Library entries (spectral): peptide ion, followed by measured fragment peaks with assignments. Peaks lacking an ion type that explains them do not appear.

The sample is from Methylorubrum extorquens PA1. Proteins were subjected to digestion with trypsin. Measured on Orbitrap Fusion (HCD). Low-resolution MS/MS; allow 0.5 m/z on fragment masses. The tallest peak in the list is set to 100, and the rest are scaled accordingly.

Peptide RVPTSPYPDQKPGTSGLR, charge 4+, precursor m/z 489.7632
  687.39 (100) y7
  136.10 (55) imm Y
  578.50 (49) y11++
  541.27 (39) b5
  385.97 (33) y11+++
  523.30 (32) b5-H2O
  688.38 (26) y7 isotope
  530.15 (16) y10++
  239.10 (14) b2-NH3
  472.15 (10) y9++
  344.18 (9) y7++
  173.17 (6) y3++
  256.11 (6) b2
  175.18 (5) y1
How sure: almost certain